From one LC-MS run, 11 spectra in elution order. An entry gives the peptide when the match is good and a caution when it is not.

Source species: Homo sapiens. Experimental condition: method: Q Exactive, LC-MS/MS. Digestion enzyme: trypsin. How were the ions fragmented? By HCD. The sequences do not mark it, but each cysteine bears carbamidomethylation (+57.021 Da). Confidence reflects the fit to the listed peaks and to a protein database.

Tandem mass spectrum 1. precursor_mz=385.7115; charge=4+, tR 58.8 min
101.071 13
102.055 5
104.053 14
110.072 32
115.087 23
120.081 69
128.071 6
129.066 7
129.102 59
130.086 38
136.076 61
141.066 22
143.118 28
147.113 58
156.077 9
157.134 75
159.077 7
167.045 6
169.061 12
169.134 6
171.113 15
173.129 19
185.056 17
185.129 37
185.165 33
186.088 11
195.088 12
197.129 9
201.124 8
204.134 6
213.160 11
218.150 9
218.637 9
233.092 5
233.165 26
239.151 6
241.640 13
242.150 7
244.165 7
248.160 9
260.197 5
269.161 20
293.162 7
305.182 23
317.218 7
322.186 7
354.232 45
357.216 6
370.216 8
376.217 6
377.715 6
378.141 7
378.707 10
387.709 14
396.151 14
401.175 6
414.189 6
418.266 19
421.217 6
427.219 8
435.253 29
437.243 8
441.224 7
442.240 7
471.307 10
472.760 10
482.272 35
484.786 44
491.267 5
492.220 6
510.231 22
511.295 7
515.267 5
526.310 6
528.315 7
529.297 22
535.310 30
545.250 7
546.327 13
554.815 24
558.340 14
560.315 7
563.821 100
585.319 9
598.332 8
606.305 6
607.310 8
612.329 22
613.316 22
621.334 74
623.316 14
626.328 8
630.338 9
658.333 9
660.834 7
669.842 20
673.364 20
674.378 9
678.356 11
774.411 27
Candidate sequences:
#1 LANN[+0.9840]GTVLRASHGTK 98%
Theoretical neutral mass: 1538.8165 Da | Error: +0.3 ppm | Matched intensity: 40% | Source protein: 5'-nucleotidase domain-containing protein 1 (NT5DC1, Q5TFE4) | Taxon: Homo sapiens | Precursor neutral mass: 1538.817 Da
Fragment ions:
110.072: Imm-H
129.102: y1-H2O
130.086: y1-NH3
147.113: y1
157.134: a2
185.129: b2
248.160: y2
305.182: y3
376.217: y11+++
378.707: y7++
435.253: y8++
442.240: y4
484.786: y9++
535.310: y10++
554.815: y11-H2O++
563.821: y11++
612.329: y12-H2O++
621.334: y12++
669.842: y13-NH3++
678.356: y13++

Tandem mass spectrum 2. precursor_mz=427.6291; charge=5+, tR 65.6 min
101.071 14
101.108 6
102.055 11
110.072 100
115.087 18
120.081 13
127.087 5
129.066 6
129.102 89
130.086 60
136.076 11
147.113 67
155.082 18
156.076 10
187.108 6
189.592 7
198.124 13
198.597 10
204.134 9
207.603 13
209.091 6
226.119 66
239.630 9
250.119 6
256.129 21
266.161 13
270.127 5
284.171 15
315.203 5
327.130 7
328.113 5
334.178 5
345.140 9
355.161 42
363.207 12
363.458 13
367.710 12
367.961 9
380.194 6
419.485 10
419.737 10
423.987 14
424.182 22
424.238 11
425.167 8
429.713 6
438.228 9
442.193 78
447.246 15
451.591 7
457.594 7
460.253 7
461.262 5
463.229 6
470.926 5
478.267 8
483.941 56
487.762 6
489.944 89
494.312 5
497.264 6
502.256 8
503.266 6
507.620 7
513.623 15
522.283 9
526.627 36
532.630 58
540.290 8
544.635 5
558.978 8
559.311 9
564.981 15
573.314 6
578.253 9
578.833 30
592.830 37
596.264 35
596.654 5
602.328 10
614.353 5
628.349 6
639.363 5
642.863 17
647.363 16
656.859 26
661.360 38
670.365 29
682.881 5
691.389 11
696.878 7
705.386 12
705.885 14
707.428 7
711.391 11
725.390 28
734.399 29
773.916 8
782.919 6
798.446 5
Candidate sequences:
#1 PQESPGAPSRTYNRVPLHK 99%
Theoretical neutral mass: 2133.1079 Da | Error: +0.6 ppm | Matched intensity: 53% | Source protein: Protein FAM162A (FAM162A, Q96A26) | Taxon: Homo sapiens | Precursor neutral mass: 2133.109 Da
Fragment ions:
101.071: Imm-Q
101.108: Imm-K
102.055: Imm-E
110.072: Imm-H
127.087: PG-CO internal
129.066: GA internal
129.102: y1-H2O
130.086: y1-NH3
136.076: Imm-Y
147.113: y1
155.082: PG internal
198.124: a2
209.091: b2-NH3
226.119: b2
256.129: APS internal
266.161: y2-H2O
284.171: y2
327.130: QES-H2O internal
345.140: QES internal
355.161: b3
424.182: b4-H2O
425.167: b4-NH3
442.193: b4
457.594: y11+++
489.944: y12+++
494.312: y4
513.623: y13+++
532.630: y14+++
564.981: y15+++
578.253: b6-H2O
596.264: b6
798.446: y14++

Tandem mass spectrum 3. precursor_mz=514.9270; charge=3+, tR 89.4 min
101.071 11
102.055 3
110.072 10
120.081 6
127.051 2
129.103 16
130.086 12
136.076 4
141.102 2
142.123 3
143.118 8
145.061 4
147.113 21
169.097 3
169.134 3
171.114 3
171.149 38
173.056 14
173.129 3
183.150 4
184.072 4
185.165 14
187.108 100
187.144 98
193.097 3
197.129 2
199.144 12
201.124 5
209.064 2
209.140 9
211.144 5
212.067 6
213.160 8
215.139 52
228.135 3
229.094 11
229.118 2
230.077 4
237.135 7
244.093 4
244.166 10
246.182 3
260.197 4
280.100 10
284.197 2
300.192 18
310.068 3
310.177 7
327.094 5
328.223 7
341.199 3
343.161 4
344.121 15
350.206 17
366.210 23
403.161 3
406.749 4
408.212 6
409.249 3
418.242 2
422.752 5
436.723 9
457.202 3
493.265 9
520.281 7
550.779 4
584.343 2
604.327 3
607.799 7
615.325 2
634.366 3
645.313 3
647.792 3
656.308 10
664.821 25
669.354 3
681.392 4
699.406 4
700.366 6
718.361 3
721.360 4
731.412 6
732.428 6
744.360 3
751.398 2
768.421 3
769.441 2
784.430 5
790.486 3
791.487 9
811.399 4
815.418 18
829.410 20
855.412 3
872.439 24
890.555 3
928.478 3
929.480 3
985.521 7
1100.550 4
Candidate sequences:
#1 TLNNDLGPNWRDK 99%
Theoretical neutral mass: 1541.7587 Da | Error: +0.3 ppm | Matched intensity: 39% | Source protein: Atypical kinase COQ8A, mitochondrial (COQ8A, Q8NI60) | Taxon: Homo sapiens | Precursor neutral mass: 1541.759 Da
Fragment ions:
129.103: y1-H2O
130.086: y1-NH3
147.113: y1
187.144: a2
197.129: b2-H2O
215.139: b2
343.161: NDL internal
344.121: NND internal
408.212: y6++
418.242: y3
436.723: y7++
457.202: LNND internal
493.265: y8++
550.779: y9++
604.327: y4
607.799: y10++
656.308: y11-NH3++
664.821: y11++
718.361: y5
721.360: y12++
815.418: y6
855.412: y7-NH3
872.439: y7
985.521: y8
1100.550: y9

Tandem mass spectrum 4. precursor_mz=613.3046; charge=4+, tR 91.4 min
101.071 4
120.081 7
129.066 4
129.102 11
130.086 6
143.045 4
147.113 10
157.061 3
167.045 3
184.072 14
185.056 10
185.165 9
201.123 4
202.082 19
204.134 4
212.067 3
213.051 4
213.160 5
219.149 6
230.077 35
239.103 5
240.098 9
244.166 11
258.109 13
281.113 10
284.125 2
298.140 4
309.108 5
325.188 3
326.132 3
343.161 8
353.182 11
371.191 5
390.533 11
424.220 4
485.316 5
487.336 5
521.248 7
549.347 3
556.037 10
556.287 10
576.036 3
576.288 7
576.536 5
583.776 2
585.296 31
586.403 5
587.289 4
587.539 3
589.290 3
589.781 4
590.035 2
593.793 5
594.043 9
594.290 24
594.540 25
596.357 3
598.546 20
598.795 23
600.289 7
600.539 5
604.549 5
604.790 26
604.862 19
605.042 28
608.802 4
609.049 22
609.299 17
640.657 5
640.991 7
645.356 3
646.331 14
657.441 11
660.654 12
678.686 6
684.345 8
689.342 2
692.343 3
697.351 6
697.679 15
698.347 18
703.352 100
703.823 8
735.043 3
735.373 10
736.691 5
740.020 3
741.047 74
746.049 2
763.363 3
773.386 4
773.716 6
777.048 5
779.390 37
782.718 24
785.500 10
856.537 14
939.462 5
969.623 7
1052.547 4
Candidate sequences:
#1 NDLGNPRGTLQDGTRRFTCSGK 90%
Theoretical neutral mass: 2449.1881 Da | Error: +0.5 ppm | Matched intensity: 43% | Source protein: Alcohol dehydrogenase 1C (ADH1C, P00326) | Taxon: Homo sapiens | Precursor neutral mass: 2449.189 Da
Fragment ions:
101.071: Imm-Q
120.081: Imm-F
129.102: y1-H2O
130.086: y1-NH3
147.113: y1
202.082: a2
204.134: y2
212.067: b2-H2O
213.051: b2-NH3
230.077: b2
326.132: b3-NH3
343.161: b3
390.533: y10+++
556.037: y20++++
556.287: y20++++ iso1
576.288: y10-H2O++
585.296: y10++
608.802: p-H2O++++
609.049: p-NH3++++
609.299: p-NH3++++ iso1
646.331: y17+++
684.345: y18+++
703.352: y19+++
741.047: y20+++
779.390: y21+++

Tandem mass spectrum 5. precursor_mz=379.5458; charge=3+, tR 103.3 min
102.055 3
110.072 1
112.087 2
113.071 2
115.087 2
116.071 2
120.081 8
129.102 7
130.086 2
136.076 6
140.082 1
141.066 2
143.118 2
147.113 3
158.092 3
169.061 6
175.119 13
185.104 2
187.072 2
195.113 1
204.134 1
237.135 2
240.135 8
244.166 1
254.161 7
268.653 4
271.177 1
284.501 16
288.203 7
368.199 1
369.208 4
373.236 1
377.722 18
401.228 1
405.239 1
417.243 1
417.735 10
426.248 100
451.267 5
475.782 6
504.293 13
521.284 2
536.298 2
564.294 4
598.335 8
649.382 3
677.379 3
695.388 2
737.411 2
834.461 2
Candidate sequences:
#1 EGVPRFYIR 99%
Theoretical neutral mass: 1135.6138 Da | Error: +1.5 ppm | Matched intensity: 82% | Precursor neutral mass: 1135.616 Da
Fragment ions:
102.055: a1
112.087: Imm-R-NH3
120.081: Imm-F
136.076: Imm-Y
158.092: y1-NH3
169.061: b2-H2O
175.119: y1
187.072: b2
254.161: PR internal
271.177: y2-NH3
284.501: y6+++
288.203: y2
369.208: y5-NH3++
377.722: y5++
401.228: PRF internal
417.735: y6-NH3++
426.248: y6++
451.267: y3
475.782: y7++
504.293: y8++
521.284: b5-H2O
564.294: PRFY internal
598.335: y4
677.379: PRFYI internal
737.411: y5-NH3
834.461: y6-NH3

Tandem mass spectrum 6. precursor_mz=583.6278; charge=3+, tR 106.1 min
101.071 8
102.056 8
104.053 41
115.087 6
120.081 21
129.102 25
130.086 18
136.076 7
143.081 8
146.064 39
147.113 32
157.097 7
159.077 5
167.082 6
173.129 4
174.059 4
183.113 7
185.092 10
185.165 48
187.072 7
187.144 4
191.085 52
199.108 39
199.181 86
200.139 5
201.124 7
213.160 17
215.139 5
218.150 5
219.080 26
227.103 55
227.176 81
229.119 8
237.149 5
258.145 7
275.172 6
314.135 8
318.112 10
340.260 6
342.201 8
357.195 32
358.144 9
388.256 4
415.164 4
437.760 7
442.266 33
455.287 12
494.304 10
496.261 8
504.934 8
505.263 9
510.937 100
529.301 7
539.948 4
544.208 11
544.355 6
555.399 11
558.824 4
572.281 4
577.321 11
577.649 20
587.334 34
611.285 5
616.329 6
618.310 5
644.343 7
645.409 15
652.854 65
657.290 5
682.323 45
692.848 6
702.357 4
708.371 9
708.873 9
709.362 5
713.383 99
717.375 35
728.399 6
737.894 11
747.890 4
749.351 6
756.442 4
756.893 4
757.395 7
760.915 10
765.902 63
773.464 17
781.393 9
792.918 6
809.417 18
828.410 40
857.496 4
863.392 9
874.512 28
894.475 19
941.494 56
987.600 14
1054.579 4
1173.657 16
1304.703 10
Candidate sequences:
#1 MSPEMGELTQTRLQK 99%
Theoretical neutral mass: 1747.8597 Da | Error: +1.1 ppm | Matched intensity: 43% | Source protein: 6-phosphofructo-2-kinase/fructose-2,6-bisphosphatase 1 (PFKFB1, P16118) | Taxon: Homo sapiens | Precursor neutral mass: 1747.862 Da
Fragment ions:
101.071: Imm-Q
102.056: Imm-E
104.053: Imm-M
129.102: y1-H2O
130.086: y1-NH3
147.113: y1
191.085: a2
219.080: b2
258.145: y2-NH3
275.172: y2
314.135: SPE internal
318.112: EMG internal
358.144: PEM internal
388.256: y3
415.164: PEMG internal
437.760: y7++
494.304: y8++
510.937: y13+++
539.948: y14+++
544.208: PEMGE internal
544.355: y4
558.824: y9++
587.334: y10++
644.343: y11-NH3++
645.409: y5
652.854: y11++
657.290: PEMGEL internal
708.371: y12-H2O++
708.873: y12-H2O++ iso1
717.375: y12++
756.442: y6-NH3
756.893: y13-H2O++
757.395: y13-NH3++
765.902: y13++
773.464: y6
809.417: y14++
874.512: y7
987.600: y8
1173.657: y10
1304.703: y11

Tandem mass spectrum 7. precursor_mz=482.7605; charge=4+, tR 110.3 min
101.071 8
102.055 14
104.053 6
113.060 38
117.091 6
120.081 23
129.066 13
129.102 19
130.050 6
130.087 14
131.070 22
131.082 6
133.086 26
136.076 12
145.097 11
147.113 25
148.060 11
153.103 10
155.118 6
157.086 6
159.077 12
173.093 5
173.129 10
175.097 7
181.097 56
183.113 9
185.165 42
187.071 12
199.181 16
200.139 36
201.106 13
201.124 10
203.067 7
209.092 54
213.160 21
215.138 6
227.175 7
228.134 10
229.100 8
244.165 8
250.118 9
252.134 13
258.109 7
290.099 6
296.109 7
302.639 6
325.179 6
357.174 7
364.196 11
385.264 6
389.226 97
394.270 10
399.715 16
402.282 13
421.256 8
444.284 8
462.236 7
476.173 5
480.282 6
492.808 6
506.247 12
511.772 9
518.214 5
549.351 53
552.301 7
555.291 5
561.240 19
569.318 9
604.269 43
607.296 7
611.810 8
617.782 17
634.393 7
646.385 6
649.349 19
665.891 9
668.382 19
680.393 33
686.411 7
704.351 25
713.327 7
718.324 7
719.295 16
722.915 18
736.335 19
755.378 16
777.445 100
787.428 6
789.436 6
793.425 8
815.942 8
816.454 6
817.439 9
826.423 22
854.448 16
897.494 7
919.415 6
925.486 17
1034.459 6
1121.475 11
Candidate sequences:
#1 EPAGENGGRALVPMFVRK 99%
Theoretical neutral mass: 1927.0098 Da | Error: +1.6 ppm | Matched intensity: 33% | Source protein: NADPH--cytochrome P450 reductase (POR, P16435) | Taxon: Homo sapiens | Precursor neutral mass: 1927.013 Da
Fragment ions:
102.055: a1
104.053: Imm-M
120.081: Imm-F
129.102: y1-H2O
130.087: y1-NH3
147.113: y1
209.092: b2-H2O
258.109: AGE internal
389.226: y6++
402.282: y3
549.351: y4
665.891: y12++
680.393: y5
722.915: y13++
777.445: y6
787.428: y14++
815.942: y15++

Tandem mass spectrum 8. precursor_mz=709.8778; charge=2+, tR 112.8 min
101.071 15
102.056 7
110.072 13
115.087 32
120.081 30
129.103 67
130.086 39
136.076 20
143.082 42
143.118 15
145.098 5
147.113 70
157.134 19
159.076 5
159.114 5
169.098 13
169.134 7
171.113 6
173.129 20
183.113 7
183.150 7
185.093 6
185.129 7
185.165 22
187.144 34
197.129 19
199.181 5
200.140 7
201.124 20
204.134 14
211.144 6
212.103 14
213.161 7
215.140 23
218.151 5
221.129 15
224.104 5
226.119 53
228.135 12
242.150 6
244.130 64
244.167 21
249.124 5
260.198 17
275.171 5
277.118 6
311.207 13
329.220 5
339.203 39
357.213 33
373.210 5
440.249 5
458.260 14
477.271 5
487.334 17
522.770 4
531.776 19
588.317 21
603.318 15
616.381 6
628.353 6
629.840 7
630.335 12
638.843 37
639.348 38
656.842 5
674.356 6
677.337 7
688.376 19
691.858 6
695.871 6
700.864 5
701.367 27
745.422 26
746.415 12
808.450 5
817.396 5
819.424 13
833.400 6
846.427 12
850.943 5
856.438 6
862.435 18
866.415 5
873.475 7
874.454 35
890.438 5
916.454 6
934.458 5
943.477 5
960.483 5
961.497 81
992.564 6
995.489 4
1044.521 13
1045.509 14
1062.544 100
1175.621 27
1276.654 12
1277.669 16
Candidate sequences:
#1 [+43.0058]-VTLTSEEEARLK 99%
Theoretical neutral mass: 1417.7413 Da | Error: -0.2 ppm | Matched intensity: 63% | Source protein: L-lactate dehydrogenase A chain (LDHA, P00338) | Taxon: Homo sapiens | Precursor neutral mass: 1417.741 Da
Fragment ions:
102.056: Imm-E
115.087: a1
129.103: y1-H2O
130.086: y1-NH3
143.082: b1
147.113: y1
187.144: TL-CO internal
197.129: TL-H2O internal
215.140: TL internal
226.119: b2-H2O
244.130: b2
260.198: y2
329.220: a3
339.203: b3-H2O
357.213: b3
373.210: y6++
440.249: b4-H2O
458.260: b4
487.334: y4
522.770: y9-H2O++
531.776: y9++
588.317: y10++
616.381: y5
629.840: y11-H2O++
630.335: y11-NH3++
638.843: y11++
639.348: y11++ iso1
700.864: p-H2O++
701.367: p-NH3++
745.422: y6
874.454: y7
943.477: y8-H2O
961.497: y8
1044.521: y9-H2O
1045.509: y9-NH3
1062.544: y9
1175.621: y10

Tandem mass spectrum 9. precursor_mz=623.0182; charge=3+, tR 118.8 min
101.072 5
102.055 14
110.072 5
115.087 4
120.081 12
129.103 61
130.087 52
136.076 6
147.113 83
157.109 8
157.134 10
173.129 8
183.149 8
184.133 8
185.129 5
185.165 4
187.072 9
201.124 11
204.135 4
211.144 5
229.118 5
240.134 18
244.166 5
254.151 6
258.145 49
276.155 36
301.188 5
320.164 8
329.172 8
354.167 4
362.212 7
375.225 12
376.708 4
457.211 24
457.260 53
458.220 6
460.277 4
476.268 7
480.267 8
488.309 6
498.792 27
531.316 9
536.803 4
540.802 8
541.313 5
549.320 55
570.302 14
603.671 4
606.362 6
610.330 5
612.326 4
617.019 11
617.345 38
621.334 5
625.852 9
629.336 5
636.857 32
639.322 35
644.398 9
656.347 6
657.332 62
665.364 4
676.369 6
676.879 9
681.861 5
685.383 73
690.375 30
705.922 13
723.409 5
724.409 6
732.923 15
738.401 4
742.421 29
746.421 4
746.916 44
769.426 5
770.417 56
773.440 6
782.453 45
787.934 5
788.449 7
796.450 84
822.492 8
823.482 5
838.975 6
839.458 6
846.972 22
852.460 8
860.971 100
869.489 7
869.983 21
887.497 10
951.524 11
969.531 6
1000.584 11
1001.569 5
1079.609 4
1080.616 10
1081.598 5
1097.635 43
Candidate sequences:
#1 RQGN[+0.9840]LSLPLNRELVEK 75%
#2 RQ[+0.9840]GNLSLPLNRELVEK 25%
Source protein: NAD kinase 2, mitochondrial (NADK2, Q4G0N4) | Taxon: Homo sapiens | Precursor neutral mass: 1866.033 Da
Fragment ions, assuming the first:
101.072: Imm-Q
102.055: Imm-E
129.103: y1-H2O
130.087: y1-NH3
147.113: y1
173.129: LS-CO internal
183.149: LP-CO internal
201.124: LS internal
211.144: LP internal
229.118: N[+0.9840]L internal
258.145: y2-H2O
276.155: y2
320.164: b6-H2O++
329.172: b6++
375.225: y3
376.708: b7-H2O++
457.211: b4
488.309: y4
540.802: y9-NH3++
549.320: y9++
570.302: b5
610.330: PLNRE internal
617.019: p-H2O+++
625.852: b11++
629.336: a6
639.322: b6-H2O
657.332: b6
681.861: b12-NH3++
690.375: b12++
705.922: y12++
738.401: b13-NH3++
742.421: a7
746.916: b13++
770.417: b7
787.934: b14-NH3++
796.450: b14++
846.972: y15-H2O++
852.460: b15-NH3++
860.971: b15++
869.489: y7-H2O
887.497: y7
1000.584: y8
1080.616: y9-NH3
1097.635: y9

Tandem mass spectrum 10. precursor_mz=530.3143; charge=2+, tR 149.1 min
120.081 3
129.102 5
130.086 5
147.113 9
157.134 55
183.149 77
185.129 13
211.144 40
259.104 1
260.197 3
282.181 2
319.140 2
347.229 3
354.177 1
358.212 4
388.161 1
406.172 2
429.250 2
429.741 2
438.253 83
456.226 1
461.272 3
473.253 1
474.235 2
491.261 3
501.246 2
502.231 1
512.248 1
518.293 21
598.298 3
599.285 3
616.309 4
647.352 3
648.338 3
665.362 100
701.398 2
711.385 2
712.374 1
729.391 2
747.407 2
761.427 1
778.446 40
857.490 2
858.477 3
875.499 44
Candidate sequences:
#1 AIPLFGNSLK 99%
Theoretical neutral mass: 1058.6124 Da | Error: +1.5 ppm | Matched intensity: 95% | Source protein: Aldo-keto reductase family 7 member A3 (AKR7A3, O95154) | Taxon: Homo sapiens | Precursor neutral mass: 1058.614 Da
Fragment ions:
120.081: Imm-F
129.102: y1-H2O
130.086: y1-NH3
147.113: y1
157.134: a2
183.149: IP-CO internal
185.129: b2
211.144: IP internal
259.104: GNS internal
260.197: y2
282.181: b3
319.140: FGN internal
347.229: y3
358.212: PLF internal
406.172: FGNS internal
429.250: y8-H2O++
429.741: y8-NH3++
438.253: y8++
461.272: y4
518.293: y5
616.309: PLFGNS internal
647.352: y6-H2O
648.338: y6-NH3
665.362: y6
761.427: y7-NH3
778.446: y7
857.490: y8-H2O
858.477: y8-NH3
875.499: y8

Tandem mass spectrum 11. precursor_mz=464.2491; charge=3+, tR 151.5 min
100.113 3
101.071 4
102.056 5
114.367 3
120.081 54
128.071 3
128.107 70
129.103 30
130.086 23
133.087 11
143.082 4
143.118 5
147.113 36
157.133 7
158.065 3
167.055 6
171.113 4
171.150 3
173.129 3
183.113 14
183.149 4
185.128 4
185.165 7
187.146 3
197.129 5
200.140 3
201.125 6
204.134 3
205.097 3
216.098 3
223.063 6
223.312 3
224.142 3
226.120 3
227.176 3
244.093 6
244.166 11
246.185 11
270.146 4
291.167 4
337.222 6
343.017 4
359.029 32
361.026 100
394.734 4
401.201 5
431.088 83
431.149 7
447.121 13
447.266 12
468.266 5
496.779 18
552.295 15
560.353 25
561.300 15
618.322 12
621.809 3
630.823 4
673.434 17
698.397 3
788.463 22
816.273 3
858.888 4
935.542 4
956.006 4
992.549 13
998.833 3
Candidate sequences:
#1 [+42.0106]-INEGFDLLRSGK 99%
Theoretical neutral mass: 1389.7252 Da | Error: +0.2 ppm | Matched intensity: 50% | Source protein: Alcohol dehydrogenase 1C (ADH1C, P00326) | Taxon: Homo sapiens | Precursor neutral mass: 1389.725 Da
Fragment ions:
102.056: Imm-E
120.081: Imm-F
128.107: a1
129.103: y1-H2O
130.086: y1-NH3
147.113: y1
204.134: y2
205.097: GF internal
216.098: NE-CO internal
227.176: LL internal
244.093: NE internal
270.146: b2
291.167: y3
337.222: y6++
394.734: y7++
447.266: y4
468.266: y8++
496.779: y9++
552.295: y10-H2O++
560.353: y5
561.300: y10++
618.322: y11++
673.434: y6
788.463: y7
992.549: y9